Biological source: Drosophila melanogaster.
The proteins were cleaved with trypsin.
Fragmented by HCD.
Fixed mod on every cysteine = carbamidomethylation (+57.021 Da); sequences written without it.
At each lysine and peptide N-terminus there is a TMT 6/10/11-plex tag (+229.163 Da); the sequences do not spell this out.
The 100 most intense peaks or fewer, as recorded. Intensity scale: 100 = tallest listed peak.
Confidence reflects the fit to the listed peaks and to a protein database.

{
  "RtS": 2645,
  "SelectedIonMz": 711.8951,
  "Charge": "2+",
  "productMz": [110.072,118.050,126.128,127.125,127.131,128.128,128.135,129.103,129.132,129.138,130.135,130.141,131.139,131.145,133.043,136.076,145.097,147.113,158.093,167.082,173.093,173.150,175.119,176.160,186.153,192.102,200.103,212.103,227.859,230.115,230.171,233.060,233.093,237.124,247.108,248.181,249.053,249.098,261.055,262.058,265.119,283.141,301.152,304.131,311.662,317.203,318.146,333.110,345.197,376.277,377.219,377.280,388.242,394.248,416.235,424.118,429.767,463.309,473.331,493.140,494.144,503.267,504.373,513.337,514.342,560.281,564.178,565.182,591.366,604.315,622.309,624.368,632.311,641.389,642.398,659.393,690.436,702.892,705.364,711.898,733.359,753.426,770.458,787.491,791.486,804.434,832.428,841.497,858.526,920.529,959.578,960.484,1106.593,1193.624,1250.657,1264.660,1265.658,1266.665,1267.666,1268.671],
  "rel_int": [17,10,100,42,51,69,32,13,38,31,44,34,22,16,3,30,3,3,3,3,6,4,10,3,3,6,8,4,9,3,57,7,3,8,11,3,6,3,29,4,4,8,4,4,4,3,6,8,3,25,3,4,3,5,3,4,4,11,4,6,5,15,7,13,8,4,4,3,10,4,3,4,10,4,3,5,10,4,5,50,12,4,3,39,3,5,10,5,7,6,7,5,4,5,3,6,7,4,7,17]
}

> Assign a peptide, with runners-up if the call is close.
{"SADETVQSK": 0.99}

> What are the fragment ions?
126.128 = reporter ion | 127.125 = reporter ion | 127.131 = reporter ion | 128.128 = reporter ion | 128.135 = reporter ion | 129.132 = reporter ion | 129.138 = reporter ion | 130.135 = reporter ion | 130.141 = reporter ion | 131.139 = reporter ion | 131.145 = reporter ion | 230.171 = tag ion | 317.203 = b(1) | 376.277 = y(1) | 377.280 = y(1) 13C | 388.242 = b(2) | 463.309 = y(2) | 503.267 = b(3) | 591.366 = y(3) | 604.315 = a(4) | 632.311 = b(4) | 690.436 = y(4) | 702.892 = precursor-H2O 2+ | 705.364 = a(5) | 711.898 = precursor 2+ | 733.359 = b(5) | 791.486 = y(5) | 804.434 = a(6) | 832.428 = b(6) | 920.529 = y(6) | 960.484 = b(7) | 1106.593 = y(8)